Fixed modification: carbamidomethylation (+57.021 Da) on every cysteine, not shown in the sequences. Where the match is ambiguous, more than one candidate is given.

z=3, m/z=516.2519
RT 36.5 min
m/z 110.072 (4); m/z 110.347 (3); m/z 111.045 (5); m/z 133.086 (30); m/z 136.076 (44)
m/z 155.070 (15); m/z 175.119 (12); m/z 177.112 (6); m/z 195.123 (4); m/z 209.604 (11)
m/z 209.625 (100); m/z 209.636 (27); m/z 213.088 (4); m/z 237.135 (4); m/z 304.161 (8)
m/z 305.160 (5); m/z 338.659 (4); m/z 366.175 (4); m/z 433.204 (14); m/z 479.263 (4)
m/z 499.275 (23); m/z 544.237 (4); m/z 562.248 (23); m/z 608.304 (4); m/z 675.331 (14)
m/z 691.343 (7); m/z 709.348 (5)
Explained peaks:
mz,ion
175.119,y(1) +R
304.161,y(2) +E
433.204,y(3) +E
562.248,y(4) +E
675.331,y(5) +L
237.135,b(2) +VH
366.175,b(3) +E
479.263,b(4) +L
608.304,b(5) +E
709.348,b(6) +T
544.237,y(4)-H2O
691.343,b(6)-H2O
110.072,immonium H
136.076,immonium Y
Interpretation: VHELETYLEEER
Match probability: 99%
Mods: none
Molecular formula: C67H103N17O25
Theoretical neutral mass: 1545.7311 Da
Precursor mass error: +1.8 ppm
Share of listed intensity explained: 39%
Cleavages seen: 10 of 11
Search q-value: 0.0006
Neutral mass: 1545.734 Da
Stretches of unproven order: V1-H2

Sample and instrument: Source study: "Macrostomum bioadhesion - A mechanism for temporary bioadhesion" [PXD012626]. Sample source (organism): Macrostomum lignano. Protease for the digest: trypsin. MS instrument: Q Exactive | fragmentation: HCD.